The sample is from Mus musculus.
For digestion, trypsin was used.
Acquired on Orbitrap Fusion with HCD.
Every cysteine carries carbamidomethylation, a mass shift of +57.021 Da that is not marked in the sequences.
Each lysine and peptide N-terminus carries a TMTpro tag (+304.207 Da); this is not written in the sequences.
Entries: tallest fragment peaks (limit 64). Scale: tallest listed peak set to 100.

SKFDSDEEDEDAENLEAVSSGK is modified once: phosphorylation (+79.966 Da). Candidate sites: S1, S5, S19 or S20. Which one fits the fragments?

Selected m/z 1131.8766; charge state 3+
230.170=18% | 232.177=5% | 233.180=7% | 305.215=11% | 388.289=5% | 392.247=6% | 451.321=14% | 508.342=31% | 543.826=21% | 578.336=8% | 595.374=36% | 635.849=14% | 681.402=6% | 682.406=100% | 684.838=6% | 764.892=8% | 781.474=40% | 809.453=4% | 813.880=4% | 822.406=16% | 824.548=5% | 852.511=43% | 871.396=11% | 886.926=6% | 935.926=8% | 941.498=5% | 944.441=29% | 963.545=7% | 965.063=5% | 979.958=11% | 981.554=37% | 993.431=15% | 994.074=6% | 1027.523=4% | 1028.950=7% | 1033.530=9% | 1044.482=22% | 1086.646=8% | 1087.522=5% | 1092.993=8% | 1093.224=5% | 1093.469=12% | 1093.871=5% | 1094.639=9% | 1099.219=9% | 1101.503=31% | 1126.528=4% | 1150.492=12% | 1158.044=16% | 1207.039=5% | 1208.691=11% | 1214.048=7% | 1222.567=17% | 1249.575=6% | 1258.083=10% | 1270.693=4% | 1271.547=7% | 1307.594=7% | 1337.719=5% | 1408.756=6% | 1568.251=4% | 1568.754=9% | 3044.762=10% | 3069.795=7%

Looking at b1+ at 392.247, b4++ at 543.826 and b4+ at 1086.646, the match is with S5, not with S1. Ion evidence (y4+ at 682.406, y5+ at 781.474 and y6+ at 852.511) fits S5, not S19. Modification at S5 explains y4+ at 682.406, y5+ at 781.474 and y6+ at 852.511; modification at S20 does not. The answer is S5, corresponding to SKFDS[Phospho]DEEDEDAENLEAVSSGK.

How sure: confident, 99%
Identified fragments: 305.215: whole tag | 392.247: b1+ | 451.321: y1+ | 508.342: y2+ | 543.826: b4++ | 595.374: y3+ | 635.849: b6-H3PO4++ | 682.406: y4+ | 684.838: b6++ | 764.892: b8-H3PO4++ | 781.474: y5+ | 813.880: b8++ | 822.406: b9-H3PO4++ | 824.548: b2+ | 852.511: y6+ | 871.396: b9++ | 886.926: b10-H3PO4++ | 944.441: b11-H3PO4++ | 963.545: y7-H2O+ | 979.958: b12-H3PO4++ | 981.554: y7+ | 993.431: b11++ | 1028.950: b12++ | 1044.482: b13-H3PO4++ | 1086.646: b4+ | 1093.469: b13++ | 1094.639: y8+ | 1099.219: prec-H3PO4+++ | 1101.503: b14-H3PO4++ | 1150.492: b14++ | 1158.044: b15-H3PO4++ | 1207.039: b15++ | 1208.691: y9+ | 1222.567: b16-H3PO4++ | 1258.083: b17-H3PO4++ | 1270.693: b6-H3PO4+ | 1271.547: b16++ | 1337.719: y10+ | 1408.756: y11+